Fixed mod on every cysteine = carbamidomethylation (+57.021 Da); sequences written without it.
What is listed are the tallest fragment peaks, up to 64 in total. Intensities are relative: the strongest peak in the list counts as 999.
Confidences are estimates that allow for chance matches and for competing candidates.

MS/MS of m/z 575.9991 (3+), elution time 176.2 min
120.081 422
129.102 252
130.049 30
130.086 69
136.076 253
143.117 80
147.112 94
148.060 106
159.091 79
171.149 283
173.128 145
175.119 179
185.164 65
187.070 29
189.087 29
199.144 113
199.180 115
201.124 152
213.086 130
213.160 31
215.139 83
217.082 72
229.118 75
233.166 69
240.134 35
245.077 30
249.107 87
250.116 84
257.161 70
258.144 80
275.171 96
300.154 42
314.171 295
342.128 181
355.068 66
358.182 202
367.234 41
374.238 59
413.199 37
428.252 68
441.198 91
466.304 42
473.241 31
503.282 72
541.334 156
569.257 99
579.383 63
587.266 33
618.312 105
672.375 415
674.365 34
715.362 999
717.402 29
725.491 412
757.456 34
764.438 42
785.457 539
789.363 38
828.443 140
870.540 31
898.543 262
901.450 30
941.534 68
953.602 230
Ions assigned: 147.112 = y1 +K, 275.171 = y2 +Q, 374.238 = y3 +V, 503.282 = y4 +E, 618.312 = y5 +D, 715.362 = y6 +P, 358.182 = y6++, 828.443 = y7 +L, 941.534 = y8 +L, 428.252 = b4, 541.334 = b5 +I, 672.375 = b6 +M, 785.457 = b7 +I, 898.543 = b8 +L, 129.102 = y1-H2O, 130.086 = y1-NH3, 257.161 = y2-H2O, 258.144 = y2-NH3, 717.402 = b13-H2O++, 187.070 = internal AD, 201.124 = internal DL-CO, 213.086 = internal PD, 217.082 = internal DE-CO, 229.118 = internal DL, 245.077 = internal DE, 300.154 = internal ADL, 342.128 = internal PDE, 441.198 = internal PDEV, 473.241 = internal DLIM, 569.257 = internal PDEVQ
Top hit: KADLIMILLPDEVQK (near certain, 99%)
Modifications: none | Chemical formula: C78H136N18O23S | Explained intensity: 56% | Bond coverage: 11 of 14 | Stretches of unproven order: K1-L4

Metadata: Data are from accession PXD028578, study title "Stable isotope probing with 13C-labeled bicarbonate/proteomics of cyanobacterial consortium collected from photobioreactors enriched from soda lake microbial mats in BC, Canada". The biological source of the sample is Phormidium sp. OSCR. Sample details: material: cell pellet; treatment: 13C-bicarbonate (2% 13C); setting: stirred photobioreactor, 16:8 h light:dark. enzyme=trypsin. Which instrument and fragmentation? Q Exactive and HCD.